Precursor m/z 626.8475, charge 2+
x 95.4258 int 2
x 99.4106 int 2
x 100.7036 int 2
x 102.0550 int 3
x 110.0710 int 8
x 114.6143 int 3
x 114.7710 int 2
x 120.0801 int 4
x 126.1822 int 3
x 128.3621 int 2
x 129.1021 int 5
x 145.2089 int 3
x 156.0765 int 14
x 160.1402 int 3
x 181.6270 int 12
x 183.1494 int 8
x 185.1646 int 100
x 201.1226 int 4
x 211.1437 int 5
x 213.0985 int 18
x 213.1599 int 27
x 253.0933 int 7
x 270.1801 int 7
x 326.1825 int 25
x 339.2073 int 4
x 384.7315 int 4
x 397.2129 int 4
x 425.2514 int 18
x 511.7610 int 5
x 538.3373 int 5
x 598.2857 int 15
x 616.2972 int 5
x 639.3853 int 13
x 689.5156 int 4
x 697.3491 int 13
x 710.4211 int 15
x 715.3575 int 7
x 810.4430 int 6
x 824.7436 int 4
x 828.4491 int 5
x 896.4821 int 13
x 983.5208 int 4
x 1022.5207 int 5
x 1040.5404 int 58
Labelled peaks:
- 156.0765: y(1)
- 213.0985: y(2)
- 326.1825: y(3)
- 425.2514: y(4)
- 538.3373: y(5)
- 639.3853: y(6)
- 710.4211: y(7)
- 896.4821: y(9)
- 983.5208: y(10)
- 1040.5404: y(11)
- 213.1599: b(2)
- 270.1801: b(3)
- 715.3575: b(8)
- 828.4491: b(9)
- 1022.5207: y(11)-H2O
- 511.7610: y(11)-H2O++
- 339.2073: b(4)-H2O
- 697.3491: b(8)-H2O
- 810.4430: b(9)-H2O
- 185.1646: a(2)
- 102.0550: imm(E)
- 110.0710: imm(H)
Peptide: VIGSGEATIVLGH, high
Theoretical neutral mass: 1251.6823 Da
Precursor error: -1.5 ppm
Matched intensity: 78%
Backbone bonds with an ion: 10 of 12
Cleavage: one end was not made by the enzyme
Residues the ladder does not order: V1-I2, G5-E6

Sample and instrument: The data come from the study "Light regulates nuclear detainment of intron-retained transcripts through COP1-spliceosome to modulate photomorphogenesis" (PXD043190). The origin of the sample is Arabidopsis thaliana. Recorded for this sample: genotype: DCS2 overexpression (YFP tag); treatment: immunoprecipitation bait DCS2 (YFP tag). Proteolysis: trypsin. The instrument in this experiment was Orbitrap Fusion; ions were fragmented by HCD.